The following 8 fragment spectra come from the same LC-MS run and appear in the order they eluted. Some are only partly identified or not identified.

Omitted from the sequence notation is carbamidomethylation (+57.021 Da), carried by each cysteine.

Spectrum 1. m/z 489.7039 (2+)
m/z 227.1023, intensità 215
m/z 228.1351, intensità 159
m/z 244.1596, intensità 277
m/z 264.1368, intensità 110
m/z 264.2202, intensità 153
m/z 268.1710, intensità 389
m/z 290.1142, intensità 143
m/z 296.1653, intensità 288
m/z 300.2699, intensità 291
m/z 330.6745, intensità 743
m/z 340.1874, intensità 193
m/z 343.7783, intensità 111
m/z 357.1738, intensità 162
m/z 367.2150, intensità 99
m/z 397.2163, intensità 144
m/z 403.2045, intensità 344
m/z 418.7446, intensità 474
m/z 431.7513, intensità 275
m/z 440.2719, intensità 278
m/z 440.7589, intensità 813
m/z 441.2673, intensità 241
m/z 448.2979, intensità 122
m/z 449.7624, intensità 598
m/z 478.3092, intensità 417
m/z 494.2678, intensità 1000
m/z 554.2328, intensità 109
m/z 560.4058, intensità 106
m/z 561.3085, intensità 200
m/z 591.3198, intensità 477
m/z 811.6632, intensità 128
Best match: GYS[Phospho]PPESR[Label:13C(6)]
Match confidence: fairly high, 95%
Close rivals: none found
Ions assigned: 494.2678 -> y4 | 330.6745 -> y6-H3PO4(2+) | 591.3198 -> y5 | 268.1710 -> y2 | 296.1653 -> y5(2+) | 397.2163 -> y3 | 290.1142 -> b3-H3PO4

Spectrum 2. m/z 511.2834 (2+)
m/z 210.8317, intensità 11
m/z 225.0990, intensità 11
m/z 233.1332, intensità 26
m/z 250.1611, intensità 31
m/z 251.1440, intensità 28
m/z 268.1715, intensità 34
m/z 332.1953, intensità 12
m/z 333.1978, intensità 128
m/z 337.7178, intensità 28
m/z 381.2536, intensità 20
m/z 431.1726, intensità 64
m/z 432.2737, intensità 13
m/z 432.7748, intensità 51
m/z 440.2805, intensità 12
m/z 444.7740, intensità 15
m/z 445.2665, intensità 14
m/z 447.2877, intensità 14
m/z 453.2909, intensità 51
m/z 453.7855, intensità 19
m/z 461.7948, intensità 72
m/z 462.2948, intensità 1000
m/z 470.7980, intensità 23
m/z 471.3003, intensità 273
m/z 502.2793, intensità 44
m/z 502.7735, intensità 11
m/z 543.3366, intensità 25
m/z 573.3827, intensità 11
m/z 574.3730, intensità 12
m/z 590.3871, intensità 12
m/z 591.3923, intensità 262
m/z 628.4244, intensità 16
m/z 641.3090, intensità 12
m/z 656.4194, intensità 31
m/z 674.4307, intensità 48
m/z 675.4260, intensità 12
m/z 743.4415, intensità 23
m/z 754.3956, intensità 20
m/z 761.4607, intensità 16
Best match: SR[Label:13C(6)]T[Phospho]PLISR[Label:13C(6)]
Match confidence: high, 99%
Close rivals: none found
Ions assigned: 462.2948 -> precursor-H3PO4(2+) | 591.3923 -> y5 | 333.1978 -> b3-H3PO4 | 431.1726 -> b3 | 674.4307 -> y6-H3PO4 | 502.2793 -> precursor-H2O(2+) | 268.1715 -> y2 | 250.1611 -> b2 | 656.4194 -> b6-H3PO4 | 251.1440 -> y2-NH3 | 337.7178 -> y6-H3PO4(2+) | 233.1332 -> b2-NH3 | 543.3366 -> b5-H3PO4 | 743.4415 -> b7-H3PO4 | 381.2536 -> y3 | 754.3956 -> b6 | 574.3730 -> y5-NH3 | 641.3090 -> b5 | 502.7735 -> precursor-NH3(2+) | 573.3827 -> y5-H2O

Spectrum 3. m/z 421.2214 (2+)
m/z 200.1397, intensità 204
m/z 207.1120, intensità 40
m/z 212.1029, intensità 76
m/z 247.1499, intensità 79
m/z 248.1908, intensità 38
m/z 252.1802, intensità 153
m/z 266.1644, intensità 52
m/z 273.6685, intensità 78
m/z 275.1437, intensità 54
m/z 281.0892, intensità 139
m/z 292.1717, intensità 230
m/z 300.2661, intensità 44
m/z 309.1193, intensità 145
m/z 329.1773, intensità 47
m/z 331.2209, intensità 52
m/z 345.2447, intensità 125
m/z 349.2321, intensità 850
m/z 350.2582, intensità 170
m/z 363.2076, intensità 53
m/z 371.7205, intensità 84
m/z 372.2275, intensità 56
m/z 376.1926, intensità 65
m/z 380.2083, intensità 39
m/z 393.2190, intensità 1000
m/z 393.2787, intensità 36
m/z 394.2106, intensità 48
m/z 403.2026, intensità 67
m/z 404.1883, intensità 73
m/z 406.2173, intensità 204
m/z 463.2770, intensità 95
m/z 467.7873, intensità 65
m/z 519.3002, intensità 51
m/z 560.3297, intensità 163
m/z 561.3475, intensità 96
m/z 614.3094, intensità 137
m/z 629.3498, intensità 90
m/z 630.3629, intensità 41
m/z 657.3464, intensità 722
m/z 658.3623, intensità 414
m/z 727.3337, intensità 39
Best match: NISFNDK[Label:2H(4)]
Match confidence: low, 45%
Close rivals: another sequence or form (low, 55%)
Ions assigned: 200.1397 -> a2 | 614.3094 -> y5 | 266.1644 -> y2 | 380.2083 -> y3

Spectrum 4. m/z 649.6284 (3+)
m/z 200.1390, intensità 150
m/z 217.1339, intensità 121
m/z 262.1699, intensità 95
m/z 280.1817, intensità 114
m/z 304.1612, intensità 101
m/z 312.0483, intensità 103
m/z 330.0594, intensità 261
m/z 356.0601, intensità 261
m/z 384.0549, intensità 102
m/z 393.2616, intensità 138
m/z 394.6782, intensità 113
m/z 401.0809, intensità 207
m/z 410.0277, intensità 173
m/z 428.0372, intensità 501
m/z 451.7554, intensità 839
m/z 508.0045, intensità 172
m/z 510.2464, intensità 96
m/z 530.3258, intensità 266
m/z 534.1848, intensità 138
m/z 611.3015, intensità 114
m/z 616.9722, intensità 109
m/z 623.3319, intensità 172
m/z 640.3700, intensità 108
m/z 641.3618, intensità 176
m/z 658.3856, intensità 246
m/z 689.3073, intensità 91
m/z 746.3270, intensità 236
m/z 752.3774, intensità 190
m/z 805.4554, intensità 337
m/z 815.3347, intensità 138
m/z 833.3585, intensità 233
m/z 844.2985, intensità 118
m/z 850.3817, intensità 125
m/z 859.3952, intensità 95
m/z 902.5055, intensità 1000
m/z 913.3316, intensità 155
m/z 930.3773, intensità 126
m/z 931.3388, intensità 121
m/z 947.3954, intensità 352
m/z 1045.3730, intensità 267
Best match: K[Label:2H(4)]DEES[Phospho]GGGSNPFQHLEK[Label:2H(4)]
Match confidence: fairly high, 95%
Close rivals: none found
Ions assigned: 902.5055 -> y7 | 451.7554 -> y7(2+) | 947.3954 -> b10-H3PO4 | 805.4554 -> y6 | 1045.3730 -> b10 | 530.3258 -> y4 | 658.3856 -> y5 | 746.3270 -> b8-H3PO4 | 833.3585 -> b9-H3PO4 | 752.3774 -> int(PFQHLE) | 641.3618 -> y5-NH3 | 623.3319 -> int(PFQHL) | 913.3316 -> b9-H2O | 393.2616 -> y3 | 931.3388 -> b9 | 844.2985 -> b8 | 280.1817 -> y2 | 616.9722 -> precursor-H3PO4(3+) | 640.3700 -> y5-H2O | 510.2464 -> int(PFQH) | 262.1699 -> y2-H2O | 689.3073 -> b7-H3PO4

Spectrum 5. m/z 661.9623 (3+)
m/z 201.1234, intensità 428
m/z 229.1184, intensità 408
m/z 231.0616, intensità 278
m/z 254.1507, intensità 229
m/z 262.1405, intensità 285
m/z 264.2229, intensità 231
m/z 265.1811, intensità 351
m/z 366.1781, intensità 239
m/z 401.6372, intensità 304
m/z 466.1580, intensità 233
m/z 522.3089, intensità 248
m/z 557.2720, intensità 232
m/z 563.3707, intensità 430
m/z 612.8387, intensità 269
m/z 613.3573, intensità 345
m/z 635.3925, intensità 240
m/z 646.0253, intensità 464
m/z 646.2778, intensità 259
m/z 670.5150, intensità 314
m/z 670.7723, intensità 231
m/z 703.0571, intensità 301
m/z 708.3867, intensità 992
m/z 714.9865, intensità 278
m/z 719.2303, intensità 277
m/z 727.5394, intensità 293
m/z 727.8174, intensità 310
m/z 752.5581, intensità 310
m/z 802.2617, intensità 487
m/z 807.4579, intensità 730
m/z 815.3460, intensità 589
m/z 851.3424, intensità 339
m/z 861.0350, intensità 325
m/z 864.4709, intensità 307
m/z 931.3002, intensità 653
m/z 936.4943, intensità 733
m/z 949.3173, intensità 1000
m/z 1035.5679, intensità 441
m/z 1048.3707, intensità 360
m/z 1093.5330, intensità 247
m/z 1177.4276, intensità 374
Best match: R[Label:13C(6)]CS[Phospho]DNTEVEVSNLENK[Label:2H(4)]
Match confidence: fairly high, 90%
Close rivals: none found
Ions assigned: 949.3173 -> b7 | 708.3867 -> y6 | 936.4943 -> y8 | 807.4579 -> y7 | 931.3002 -> b7-H2O | 802.2617 -> b6-H2O | 1035.5679 -> y9 | 201.1234 -> int(EV-CO) | 229.1184 -> int(EV) | 1177.4276 -> b9 | 1048.3707 -> b8 | 265.1811 -> y2 | 851.3424 -> b7-H3PO4 | 401.6372 -> b6-H2O(2+) | 719.2303 -> b5 | 466.1580 -> b7-H2O(2+)

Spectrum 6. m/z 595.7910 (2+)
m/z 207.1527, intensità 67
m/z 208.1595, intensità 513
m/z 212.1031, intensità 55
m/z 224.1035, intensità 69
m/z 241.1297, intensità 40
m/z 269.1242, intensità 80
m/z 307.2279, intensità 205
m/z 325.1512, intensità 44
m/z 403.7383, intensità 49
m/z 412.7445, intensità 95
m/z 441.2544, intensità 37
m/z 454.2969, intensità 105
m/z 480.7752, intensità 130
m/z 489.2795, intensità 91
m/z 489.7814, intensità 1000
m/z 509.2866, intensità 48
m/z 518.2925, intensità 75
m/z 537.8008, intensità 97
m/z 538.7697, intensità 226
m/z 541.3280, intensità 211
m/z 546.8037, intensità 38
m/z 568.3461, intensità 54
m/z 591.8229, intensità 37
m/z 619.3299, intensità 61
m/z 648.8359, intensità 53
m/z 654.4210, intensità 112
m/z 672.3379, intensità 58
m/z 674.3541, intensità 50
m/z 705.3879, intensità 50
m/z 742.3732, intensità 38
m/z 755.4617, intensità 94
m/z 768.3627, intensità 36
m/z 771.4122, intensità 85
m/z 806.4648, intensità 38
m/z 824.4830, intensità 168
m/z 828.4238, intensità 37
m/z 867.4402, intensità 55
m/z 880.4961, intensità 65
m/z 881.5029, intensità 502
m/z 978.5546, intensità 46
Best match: GGPGS[Phospho]TLSFVGK[Label:2H(4)]
Match confidence: fairly high, 95%
Close rivals: none found
Ions assigned: 489.7814 -> y10-H3PO4(2+) | 208.1595 -> y2 | 881.5029 -> y9-H3PO4 | 538.7697 -> y10(2+) | 541.3280 -> y5 | 307.2279 -> y3 | 824.4830 -> y8-H3PO4 | 454.2969 -> y4 | 412.7445 -> y8-H3PO4(2+) | 755.4617 -> y7 | 269.1242 -> b4 | 518.2925 -> y11-H3PO4(2+) | 212.1031 -> b3 | 978.5546 -> y10-H3PO4 | 241.1297 -> a4 | 546.8037 -> precursor-H3PO4(2+) | 441.2544 -> y9-H3PO4(2+)

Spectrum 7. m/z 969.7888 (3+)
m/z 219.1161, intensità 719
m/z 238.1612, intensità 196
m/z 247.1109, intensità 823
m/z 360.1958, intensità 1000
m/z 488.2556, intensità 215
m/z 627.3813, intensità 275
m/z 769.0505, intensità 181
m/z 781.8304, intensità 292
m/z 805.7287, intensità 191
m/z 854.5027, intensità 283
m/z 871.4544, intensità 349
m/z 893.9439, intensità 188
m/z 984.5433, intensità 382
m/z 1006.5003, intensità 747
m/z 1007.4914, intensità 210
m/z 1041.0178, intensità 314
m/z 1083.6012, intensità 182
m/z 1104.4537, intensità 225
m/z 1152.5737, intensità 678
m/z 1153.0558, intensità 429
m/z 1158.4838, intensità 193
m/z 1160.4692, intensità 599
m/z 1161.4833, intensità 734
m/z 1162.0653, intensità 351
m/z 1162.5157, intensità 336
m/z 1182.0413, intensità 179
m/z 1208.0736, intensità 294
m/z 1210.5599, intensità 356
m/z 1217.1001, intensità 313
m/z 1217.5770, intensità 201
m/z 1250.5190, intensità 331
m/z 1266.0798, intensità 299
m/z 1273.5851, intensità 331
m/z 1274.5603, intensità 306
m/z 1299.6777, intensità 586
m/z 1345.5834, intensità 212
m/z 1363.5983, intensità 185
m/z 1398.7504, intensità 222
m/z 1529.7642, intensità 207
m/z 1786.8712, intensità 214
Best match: M[Oxidation]VIQGPSS[Phospho]PQGEAMVTDVLEDQK[Label:2H(4)]EGR[Label:13C(6)]
Match confidence: fairly high, 95%
Close rivals: none found
Ions assigned: 360.1958 -> b3 | 247.1109 -> b2 | 1006.5003 -> y18(2+) | 1161.4833 -> b11-NH3 | 219.1161 -> a2 | 1160.4692 -> b11-H2O | 1299.6777 -> y11 | 984.5433 -> y8 | 1210.5599 -> y22(2+) | 871.4544 -> y7 | 1041.0178 -> y19-H3PO4(2+) | 1274.5603 -> y23(2+) | 1266.0798 -> y23-NH3(2+) | 627.3813 -> y5 | 1104.4537 -> b10-NH3 | 1398.7504 -> y12 | 488.2556 -> b4 | 1786.8712 -> y16 | 1529.7642 -> y13 | 238.1612 -> y2 | 893.9439 -> y16(2+) | 1083.6012 -> y9 | 1182.0413 -> y21(2+)

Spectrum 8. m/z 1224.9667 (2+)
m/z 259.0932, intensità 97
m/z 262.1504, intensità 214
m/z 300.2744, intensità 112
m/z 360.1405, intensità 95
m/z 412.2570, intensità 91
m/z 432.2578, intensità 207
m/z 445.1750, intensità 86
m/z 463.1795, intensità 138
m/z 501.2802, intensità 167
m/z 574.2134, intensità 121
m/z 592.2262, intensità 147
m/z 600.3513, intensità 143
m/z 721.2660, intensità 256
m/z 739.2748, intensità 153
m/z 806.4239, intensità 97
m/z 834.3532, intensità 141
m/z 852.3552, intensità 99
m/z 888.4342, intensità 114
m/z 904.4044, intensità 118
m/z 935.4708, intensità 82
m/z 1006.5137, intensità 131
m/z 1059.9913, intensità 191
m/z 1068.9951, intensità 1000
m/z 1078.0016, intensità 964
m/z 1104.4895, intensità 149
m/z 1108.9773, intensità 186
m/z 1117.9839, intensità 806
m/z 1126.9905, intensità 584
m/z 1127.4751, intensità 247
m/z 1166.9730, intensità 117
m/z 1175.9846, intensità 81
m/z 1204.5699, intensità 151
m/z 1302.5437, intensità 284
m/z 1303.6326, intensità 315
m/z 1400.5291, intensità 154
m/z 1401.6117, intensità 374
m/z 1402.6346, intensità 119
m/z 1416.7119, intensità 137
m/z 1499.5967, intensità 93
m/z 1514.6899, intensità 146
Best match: ESYTEEIVS[Phospho]EAES[Phospho]HVS[Phospho]GISR
Match confidence: fairly high, 90%
Close rivals: none found
Ions assigned: 721.2660 -> b6-H2O | 262.1504 -> y2 | 432.2578 -> y4 | 501.2802 -> y5-H3PO4 | 1400.5291 -> y12-H3PO4 | 739.2748 -> b6 | 1104.4895 -> y10-H3PO4 | 592.2262 -> b5-H2O | 600.3513 -> y6-H3PO4 | 834.3532 -> b7-H2O | 463.1795 -> b4-H2O | 904.4044 -> y8-H3PO4 | 852.3552 -> b7 | 360.1405 -> int(TEE) | 1499.5967 -> y13-H3PO4 | 1175.9846 -> precursor-H3PO4(2+)

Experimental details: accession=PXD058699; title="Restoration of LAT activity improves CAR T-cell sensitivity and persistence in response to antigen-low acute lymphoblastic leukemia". Sampled organism(s): Homo sapiens. The sample: strain: Jurkat (CD22BBz CAR clone) co-incubated with NALM6; material: cells; time: 15 min co-incubation; extract: phosphopeptides (TiO2 and Fe-NTA enrichment); fraction: high pH fraction 5. Proteins were cut into peptides with trypsin. Fragmentation was carried out by HCD, with Q Exactive HF-X as the instrument.